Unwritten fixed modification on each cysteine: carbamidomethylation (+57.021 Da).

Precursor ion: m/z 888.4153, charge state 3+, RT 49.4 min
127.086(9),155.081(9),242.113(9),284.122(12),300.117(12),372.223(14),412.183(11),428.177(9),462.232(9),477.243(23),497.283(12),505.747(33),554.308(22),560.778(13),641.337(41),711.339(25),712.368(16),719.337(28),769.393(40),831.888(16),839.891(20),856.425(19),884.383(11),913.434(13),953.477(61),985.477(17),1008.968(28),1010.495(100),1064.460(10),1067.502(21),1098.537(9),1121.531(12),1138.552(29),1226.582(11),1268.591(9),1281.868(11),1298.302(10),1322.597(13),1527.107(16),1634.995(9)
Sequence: GFSGLQGPPGSPGSP[Oxidation]GEQGPSGASGPAGPR (25%) / GFSGLQGPPGSP[Oxidation]GSPGEQGPSGASGPAGPR (15%)
The peaks do not settle the modification site.
Precursor neutral mass: 2662.224 Da
Peak annotations, taking the likeliest candidate: 127.086 [int(GP-CO)] | 155.081 [int(GP)] | 242.113 [int(PGS)] | 300.117 [int(P[Oxidation]GE)] | 412.183 [int(EQGP)] | 428.177 [int(P[Oxidation]GEQ)] | 462.232 [b(5)] | 477.243 [y(11)++] | 497.283 [y(5)] | 505.747 [y(12)++] | 554.308 [y(6)] | 560.778 [y(13)-H2O++] | 641.337 [y(7)] | 712.368 [y(8)] | 719.337 [y(16)++] | 769.393 [y(9)] | 839.891 [y(19)++] | 856.425 [y(10)] | 953.477 [y(11)] | 985.477 [b(11)] | 1008.968 [y(23)++] | 1010.495 [y(12)] | 1121.531 [b(13)-H2O] | 1138.552 [y(13)] | 1226.582 [b(14)] | 1322.597 [b(15)-NH3]

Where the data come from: Enzyme: trypsin. Source instrument: LTQ Orbitrap Velos.